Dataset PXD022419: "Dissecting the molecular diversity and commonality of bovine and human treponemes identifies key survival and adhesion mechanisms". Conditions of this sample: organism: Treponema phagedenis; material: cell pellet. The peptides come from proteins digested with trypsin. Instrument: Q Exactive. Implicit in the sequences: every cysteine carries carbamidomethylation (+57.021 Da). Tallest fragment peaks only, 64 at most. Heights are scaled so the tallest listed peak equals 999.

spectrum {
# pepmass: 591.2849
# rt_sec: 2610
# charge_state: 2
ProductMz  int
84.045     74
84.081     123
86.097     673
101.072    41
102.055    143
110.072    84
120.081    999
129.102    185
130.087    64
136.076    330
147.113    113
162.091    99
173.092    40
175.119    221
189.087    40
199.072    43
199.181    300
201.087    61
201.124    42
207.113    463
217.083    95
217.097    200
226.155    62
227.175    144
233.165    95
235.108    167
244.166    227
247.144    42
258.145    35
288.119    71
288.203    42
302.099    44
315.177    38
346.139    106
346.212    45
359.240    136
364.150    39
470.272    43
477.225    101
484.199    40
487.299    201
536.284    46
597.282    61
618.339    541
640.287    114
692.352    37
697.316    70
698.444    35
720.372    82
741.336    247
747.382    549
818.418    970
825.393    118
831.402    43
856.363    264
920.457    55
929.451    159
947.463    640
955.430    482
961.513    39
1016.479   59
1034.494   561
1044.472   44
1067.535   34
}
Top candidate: FSEAEMQALR - 99%
Modifications: none; Theoretical neutral mass: 1180.5547 Da; Precursor mass error: +0.5 ppm; Intensity explained: 65%; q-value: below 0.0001; Protein: Flavin-dependent thymidylate synthase (thyX, A0AAE6IWR5); Position in protein: 241-250; Order not fixed by the main ion series: none
Peak identities: 175.119: y1, 288.203: y2, 359.240: y3, 487.299: y4, 618.339: y5, 747.382: y6, 818.418: y7, 947.463: y8, 1034.494: y9, 235.108: b2, 364.150: b3, 470.272: y4-17, 929.451: y8-18, 1016.479: y9-18, 217.097: b2-18, 346.139: b3-18, 207.113: a2, 173.092: int. EA-28, 189.087: int. SE-28, 199.072: int. SE-18, 201.087: int. EA, 217.083: int. SE, 288.119: int. SEA, 84.045: imm E-18, 86.097: imm L/I, 101.072: imm Q, 102.055: imm E, 120.081: imm F
Probable co-eluting peptide: IIVDTYGGMGR (2+), giving 227.175: b2, 477.225: y5, 640.287: y6, 741.336: y7, 856.363: y8, 955.430: y9